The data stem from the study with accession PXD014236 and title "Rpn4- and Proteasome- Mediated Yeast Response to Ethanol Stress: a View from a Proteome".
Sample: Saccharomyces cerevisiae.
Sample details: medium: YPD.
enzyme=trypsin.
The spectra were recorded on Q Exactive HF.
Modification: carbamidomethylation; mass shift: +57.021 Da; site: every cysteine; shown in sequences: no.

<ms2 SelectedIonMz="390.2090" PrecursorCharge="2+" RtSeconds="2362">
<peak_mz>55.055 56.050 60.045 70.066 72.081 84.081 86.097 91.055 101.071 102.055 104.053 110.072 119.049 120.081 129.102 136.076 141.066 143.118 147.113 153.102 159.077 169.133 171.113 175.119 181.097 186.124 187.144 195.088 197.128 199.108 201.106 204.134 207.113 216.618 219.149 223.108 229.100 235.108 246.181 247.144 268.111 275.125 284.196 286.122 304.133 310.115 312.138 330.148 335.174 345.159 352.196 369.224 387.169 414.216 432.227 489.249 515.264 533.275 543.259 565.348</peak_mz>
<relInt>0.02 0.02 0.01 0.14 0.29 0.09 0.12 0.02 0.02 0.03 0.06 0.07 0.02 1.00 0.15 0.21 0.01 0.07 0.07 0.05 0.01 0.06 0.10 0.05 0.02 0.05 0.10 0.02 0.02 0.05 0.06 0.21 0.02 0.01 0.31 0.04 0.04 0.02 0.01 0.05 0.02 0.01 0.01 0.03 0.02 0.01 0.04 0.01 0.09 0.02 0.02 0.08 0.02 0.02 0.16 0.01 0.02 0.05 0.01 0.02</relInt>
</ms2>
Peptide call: FVTPMGK
Assignment confidence: 98%
Mods: none | Formula: C36H58N8O9S | Precursor mass error: -1.7 ppm
Matched peaks: 147.113 -> y1; 204.134 -> y2; 335.174 -> y3; 432.227 -> y4; 216.618 -> y4^2+; 533.275 -> y5; 247.144 -> b2; 129.102 -> y1-18; 186.124 -> y2-18; 414.216 -> y4-18; 515.264 -> y5-18; 219.149 -> a2; 171.113 -> int(TP-28); 181.097 -> int(TP-18); 199.108 -> int(TP); 201.106 -> int(PM-28); 229.100 -> int(PM); 286.122 -> int(PMG); 312.138 -> int(TPM-18); 330.148 -> int(TPM); 387.169 -> int(TPMG); 70.066 -> P immonium; 72.081 -> V immonium; 84.081 -> K-17 immonium; 104.053 -> M immonium; 120.081 -> F immonium